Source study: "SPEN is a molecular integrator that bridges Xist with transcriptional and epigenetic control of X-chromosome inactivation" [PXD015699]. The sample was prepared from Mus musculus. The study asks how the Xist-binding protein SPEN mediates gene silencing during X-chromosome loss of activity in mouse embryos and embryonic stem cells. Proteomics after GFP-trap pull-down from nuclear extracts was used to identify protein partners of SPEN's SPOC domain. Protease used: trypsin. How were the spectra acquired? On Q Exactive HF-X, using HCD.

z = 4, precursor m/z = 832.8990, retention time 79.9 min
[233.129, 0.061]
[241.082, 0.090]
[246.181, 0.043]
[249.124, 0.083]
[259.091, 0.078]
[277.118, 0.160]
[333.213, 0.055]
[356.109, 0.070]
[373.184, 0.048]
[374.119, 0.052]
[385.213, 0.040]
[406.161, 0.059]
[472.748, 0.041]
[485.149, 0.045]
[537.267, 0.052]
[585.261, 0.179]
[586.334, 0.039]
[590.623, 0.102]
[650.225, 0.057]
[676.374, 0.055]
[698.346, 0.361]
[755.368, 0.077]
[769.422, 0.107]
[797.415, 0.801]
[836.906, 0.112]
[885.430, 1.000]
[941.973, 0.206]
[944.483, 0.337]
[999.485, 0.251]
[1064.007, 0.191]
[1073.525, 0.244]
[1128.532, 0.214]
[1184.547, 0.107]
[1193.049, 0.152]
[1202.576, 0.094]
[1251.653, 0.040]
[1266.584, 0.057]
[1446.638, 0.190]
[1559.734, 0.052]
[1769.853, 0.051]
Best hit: SERPDLVFEEEDLPYEEEIMRNQFSVK, 99%
Modifications: none
Formula: C146H222N36O51S
Explained intensity: 93%
Bonds covered: 15 of 26
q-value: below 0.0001
Neutral mass: 3327.567 Da
Order not fixed by the main ion series: S1-R3, P4-D5, E18-F24, V26-K27
Fragment assignments:
y2: 246.18
y3: 333.21
y10: 1251.65
y12²⁺: 755.37
y13²⁺: 836.91
y14: 1769.85
y14²⁺: 885.43
y14³⁺: 590.62
y15²⁺: 941.97
y16²⁺: 999.49
y17²⁺: 1064.01
y18²⁺: 1128.53
y19²⁺: 1193.05
y20²⁺: 1266.58
b3: 373.18
b5: 585.26
b6: 698.35
b7: 797.42
b8: 944.48
b8²⁺: 472.75
b9: 1073.53
b9²⁺: 537.27
b10: 1202.58
b12: 1446.64
b13: 1559.73
a7: 769.42
int EE-H2O: 241.08
int FE-CO: 249.12
int EE: 259.09
int FE: 277.12
int EED-H2O: 356.11
int EED: 374.12
int FEE: 406.16